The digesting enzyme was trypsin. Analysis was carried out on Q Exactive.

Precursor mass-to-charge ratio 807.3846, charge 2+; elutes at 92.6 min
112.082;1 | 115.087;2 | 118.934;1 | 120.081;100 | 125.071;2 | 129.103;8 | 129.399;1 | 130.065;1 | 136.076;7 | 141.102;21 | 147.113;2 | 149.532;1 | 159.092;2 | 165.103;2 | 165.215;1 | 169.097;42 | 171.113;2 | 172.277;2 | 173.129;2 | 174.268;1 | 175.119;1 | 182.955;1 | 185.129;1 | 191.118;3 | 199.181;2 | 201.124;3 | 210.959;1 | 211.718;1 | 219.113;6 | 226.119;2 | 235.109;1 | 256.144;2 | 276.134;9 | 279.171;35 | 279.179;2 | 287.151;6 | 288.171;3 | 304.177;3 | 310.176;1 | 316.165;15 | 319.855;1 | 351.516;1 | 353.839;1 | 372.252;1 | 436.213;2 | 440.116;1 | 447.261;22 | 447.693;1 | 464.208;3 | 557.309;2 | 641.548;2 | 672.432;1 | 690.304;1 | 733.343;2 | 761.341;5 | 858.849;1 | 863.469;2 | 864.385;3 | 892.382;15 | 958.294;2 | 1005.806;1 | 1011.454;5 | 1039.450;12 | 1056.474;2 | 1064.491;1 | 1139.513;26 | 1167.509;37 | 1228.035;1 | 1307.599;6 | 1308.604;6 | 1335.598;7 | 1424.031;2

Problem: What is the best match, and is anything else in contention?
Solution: FRC(+57.02)PEAMFQPAFL, near certain, 99%

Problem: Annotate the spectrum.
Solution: 120.081 -> imm F; 141.102 -> PA-CO internal; 169.097 -> PA internal; 191.118 -> AF-CO internal; 219.113 -> AF internal; 226.119 -> QP internal; 276.134 -> FQ internal; 279.171 -> y2; 287.151 -> b2-NH3; 304.177 -> b2; 316.165 -> PAF internal; 436.213 -> a3; 447.261 -> y4; 464.208 -> b3; 690.304 -> b5; 733.343 -> a6; 761.341 -> b6; 864.385 -> a7; 892.382 -> b7; 1011.454 -> a8; 1039.450 -> b8; 1139.513 -> a9; 1167.509 -> b9; 1307.599 -> a11; 1308.604 -> a11 iso1; 1335.598 -> b11

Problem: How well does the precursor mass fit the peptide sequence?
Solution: Calculated m/z: 807.3838; error: +1.0 ppm.

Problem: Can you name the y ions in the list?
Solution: y2 and y4.

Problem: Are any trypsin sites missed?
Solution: 1 missed, following R2.

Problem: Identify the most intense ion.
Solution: The peak at m/z 120.081 is the ion imm F, which here means the immonium ion of phenylalanine.